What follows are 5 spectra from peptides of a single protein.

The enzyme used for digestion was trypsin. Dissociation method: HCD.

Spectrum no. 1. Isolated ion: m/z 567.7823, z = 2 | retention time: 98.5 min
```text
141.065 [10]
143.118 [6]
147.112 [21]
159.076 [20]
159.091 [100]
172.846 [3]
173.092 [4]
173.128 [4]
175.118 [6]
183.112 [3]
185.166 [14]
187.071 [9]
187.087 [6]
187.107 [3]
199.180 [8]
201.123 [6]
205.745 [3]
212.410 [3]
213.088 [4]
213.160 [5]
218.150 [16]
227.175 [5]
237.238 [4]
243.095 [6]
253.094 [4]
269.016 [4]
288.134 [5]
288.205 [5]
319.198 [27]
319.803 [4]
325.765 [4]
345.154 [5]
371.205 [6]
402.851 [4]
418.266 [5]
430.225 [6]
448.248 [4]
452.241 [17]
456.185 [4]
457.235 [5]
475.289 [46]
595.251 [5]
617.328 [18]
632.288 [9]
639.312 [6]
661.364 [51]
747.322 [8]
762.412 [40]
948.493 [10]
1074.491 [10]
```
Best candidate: GEWTWGVTAK
Confidence: very strong
Interpreted peaks:
147.11 y(1)
159.08 a(2)
159.09 W immonium
173.09 int TA
187.07 b(2)
201.12 y(2)-NH3
218.15 y(2)
288.13 int WT
319.20 y(3)
345.15 a(3)
418.27 y(4)
456.19 b(4)-H2O
475.29 y(5)
661.36 y(6)
762.41 y(7)
948.49 y(8)

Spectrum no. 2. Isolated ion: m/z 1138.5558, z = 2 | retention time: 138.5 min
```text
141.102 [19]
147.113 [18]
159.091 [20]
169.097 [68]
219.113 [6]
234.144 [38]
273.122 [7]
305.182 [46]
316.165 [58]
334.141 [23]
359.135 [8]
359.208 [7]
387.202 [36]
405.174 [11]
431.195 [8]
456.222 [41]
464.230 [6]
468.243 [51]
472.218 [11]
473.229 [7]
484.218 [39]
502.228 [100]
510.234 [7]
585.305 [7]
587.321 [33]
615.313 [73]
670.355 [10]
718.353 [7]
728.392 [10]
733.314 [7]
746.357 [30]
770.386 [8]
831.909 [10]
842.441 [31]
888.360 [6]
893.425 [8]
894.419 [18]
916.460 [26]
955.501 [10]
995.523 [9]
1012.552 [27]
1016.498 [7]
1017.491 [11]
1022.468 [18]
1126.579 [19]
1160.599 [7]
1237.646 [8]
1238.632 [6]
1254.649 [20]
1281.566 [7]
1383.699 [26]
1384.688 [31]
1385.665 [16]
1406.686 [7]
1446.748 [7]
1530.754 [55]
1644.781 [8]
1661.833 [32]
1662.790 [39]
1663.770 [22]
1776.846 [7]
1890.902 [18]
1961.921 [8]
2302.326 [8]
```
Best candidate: PAFADLMFEQNGLNLFYASK
Confidence: very strong
Interpreted peaks:
141.10 a(2)
147.11 y(1)
169.10 b(2)
219.11 int AF
234.14 y(2)
305.18 y(3)
316.17 b(3)
334.14 int FAD
359.21 a(4)
387.20 b(4)
405.17 int FEQ
431.20 int ADLM
468.24 y(4)
484.22 b(5)-H2O
502.23 b(5)
587.32 a(6)
615.31 b(6)
728.39 y(6)
746.36 b(7)
842.44 y(7)
893.43 b(8)
995.52 y(9)-NH3
1012.55 y(9)
1022.47 b(9)
1126.58 y(10)
1254.65 y(11)
1383.70 y(12)
1530.75 y(13)
1644.78 b(15)-NH3

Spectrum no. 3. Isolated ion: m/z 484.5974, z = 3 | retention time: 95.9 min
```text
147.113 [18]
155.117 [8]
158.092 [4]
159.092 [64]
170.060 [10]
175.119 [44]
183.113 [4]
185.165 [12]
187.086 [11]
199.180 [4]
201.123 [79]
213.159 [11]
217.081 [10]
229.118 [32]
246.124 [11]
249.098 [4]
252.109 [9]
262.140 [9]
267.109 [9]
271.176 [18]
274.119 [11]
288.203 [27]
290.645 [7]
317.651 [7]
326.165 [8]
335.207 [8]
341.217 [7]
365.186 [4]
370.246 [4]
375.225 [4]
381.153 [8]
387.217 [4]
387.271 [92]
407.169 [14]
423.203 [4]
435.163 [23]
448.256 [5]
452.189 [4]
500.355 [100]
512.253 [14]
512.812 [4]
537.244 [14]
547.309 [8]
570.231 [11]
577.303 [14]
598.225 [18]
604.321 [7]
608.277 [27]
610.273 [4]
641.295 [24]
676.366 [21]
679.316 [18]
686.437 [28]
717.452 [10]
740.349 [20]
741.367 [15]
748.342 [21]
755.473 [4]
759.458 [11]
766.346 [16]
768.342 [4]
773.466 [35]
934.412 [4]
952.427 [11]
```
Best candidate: GVEHNAASWLVLR
Confidence: very strong
Interpreted peaks:
158.09 y(1)-NH3
159.09 W immonium
175.12 y(1)
185.17 int LV-CO
201.12 int VE-CO
213.16 int LV
229.12 int VE
246.12 int SW-CO
249.10 int EH-H2O
252.11 int HN
267.11 int EH
271.18 y(2)-NH3
274.12 int SW
288.20 y(2)
335.21 y(5)-NH3 2+
370.25 y(3)-NH3
381.15 int EHN
387.27 y(3)
423.20 b(4)
452.19 int EHNA
500.36 y(4)
537.24 b(5)
608.28 b(6)
679.32 b(7)
686.44 y(5)
748.34 b(8)-H2O
766.35 b(8)
773.47 y(6)
934.41 b(9)-H2O
952.43 b(9)

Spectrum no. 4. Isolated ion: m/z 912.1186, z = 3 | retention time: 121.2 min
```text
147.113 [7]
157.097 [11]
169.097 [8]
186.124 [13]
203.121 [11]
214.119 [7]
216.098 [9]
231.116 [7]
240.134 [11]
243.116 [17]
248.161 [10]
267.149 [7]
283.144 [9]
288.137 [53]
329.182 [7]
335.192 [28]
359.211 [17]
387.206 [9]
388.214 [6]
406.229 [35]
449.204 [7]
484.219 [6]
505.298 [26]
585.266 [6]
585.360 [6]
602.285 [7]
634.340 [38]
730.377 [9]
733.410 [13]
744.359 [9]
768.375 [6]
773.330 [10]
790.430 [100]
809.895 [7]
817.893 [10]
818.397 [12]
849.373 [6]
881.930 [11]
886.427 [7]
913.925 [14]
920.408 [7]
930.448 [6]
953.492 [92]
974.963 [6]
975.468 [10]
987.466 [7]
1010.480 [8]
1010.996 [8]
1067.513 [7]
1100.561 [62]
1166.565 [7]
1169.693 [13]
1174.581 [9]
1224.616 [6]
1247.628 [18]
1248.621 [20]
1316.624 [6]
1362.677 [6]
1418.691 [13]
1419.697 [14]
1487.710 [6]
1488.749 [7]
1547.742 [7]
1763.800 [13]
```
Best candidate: VGMVNTLAK[+57.0215]SEEGNFFYGVEVASTK
Confidence: strong
Interpreted peaks:
147.11 y(1)
157.10 b(2)
186.12 int VN-CO
203.12 int MV-CO
214.12 int VN
216.10 int NT
231.12 int MV
248.16 y(2)
288.14 b(3)
329.18 int NTL
335.19 y(3)
359.21 a(4)
387.21 b(4)
388.21 y(4)-H2O
406.23 y(4)
449.20 int YGVE
484.22 b(5)-NH3
505.30 y(5)
585.27 b(6)-NH3
634.34 y(6)
733.41 y(7)
744.36 b(14) 2+
790.43 y(8)
817.89 b(15) 2+
818.40 b(15) 2+ isotope
953.49 y(9)
974.96 y(17) 2+
975.47 y(17) 2+ isotope
1010.48 y(18) 2+
1100.56 y(10)
1174.58 y(21) 2+
1247.63 y(11)
1248.62 y(11) isotope
1418.69 y(13)
1419.70 y(13) isotope
1487.71 b(14)
1547.74 y(14)
1763.80 y(16)

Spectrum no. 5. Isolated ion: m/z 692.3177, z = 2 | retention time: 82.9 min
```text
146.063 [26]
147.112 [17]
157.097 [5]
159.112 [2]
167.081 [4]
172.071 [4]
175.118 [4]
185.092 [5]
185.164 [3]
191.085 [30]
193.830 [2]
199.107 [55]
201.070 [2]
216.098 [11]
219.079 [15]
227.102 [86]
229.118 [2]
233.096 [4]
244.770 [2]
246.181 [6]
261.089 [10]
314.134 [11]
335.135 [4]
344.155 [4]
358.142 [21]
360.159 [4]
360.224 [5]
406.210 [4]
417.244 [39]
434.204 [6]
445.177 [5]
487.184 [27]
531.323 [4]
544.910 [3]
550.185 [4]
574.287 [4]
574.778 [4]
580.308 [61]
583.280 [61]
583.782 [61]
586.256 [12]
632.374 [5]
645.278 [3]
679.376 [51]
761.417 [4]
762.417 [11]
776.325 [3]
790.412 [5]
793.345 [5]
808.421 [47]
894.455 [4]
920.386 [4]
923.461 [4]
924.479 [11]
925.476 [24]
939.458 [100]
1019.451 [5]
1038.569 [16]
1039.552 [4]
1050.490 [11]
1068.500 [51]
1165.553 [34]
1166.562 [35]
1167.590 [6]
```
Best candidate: MSPEMEVYGNVK
Confidence: very strong
Interpreted peaks:
147.11 y(1)
157.10 int SP-CO
167.08 int SP-H2O
172.07 int GN
185.09 int SP
191.09 a(2)
199.11 int PE-CO
201.07 b(2)-H2O
219.08 b(2)
227.10 int PE
229.12 int EV
233.10 int EM-CO
246.18 y(2)
261.09 int EM
314.13 int SPE
335.14 int YGN
358.14 int PEM
360.16 int MEV
360.22 y(3)
417.24 y(4)
434.20 int VYGN
445.18 b(4)
487.18 int PEME
580.31 y(5)
583.28 y(10) 2+
583.78 y(10) 2+ isotope
586.26 int PEMEV
679.38 y(6)
790.41 y(7)-H2O
808.42 y(7)
939.46 y(8)
1050.49 y(9)-H2O
1068.50 y(9)
1165.55 y(10)
1166.56 y(10) isotope

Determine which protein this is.
Major outer membrane protein (Bd0427, Q6MQN4, Bdellovibrio bacteriovorus).

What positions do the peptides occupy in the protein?
PAFADLMFEQNGLNLFYASK (105-124), GEWTWGVTAK (126-135), MSPEMEVYGNVK (201-212), VGMVNTLAKSEEGNFFYGVEVASTK (234-258), GVEHNAASWLVLR (273-285).

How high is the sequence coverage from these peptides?
Sequence coverage: 80/353 residues, 23%.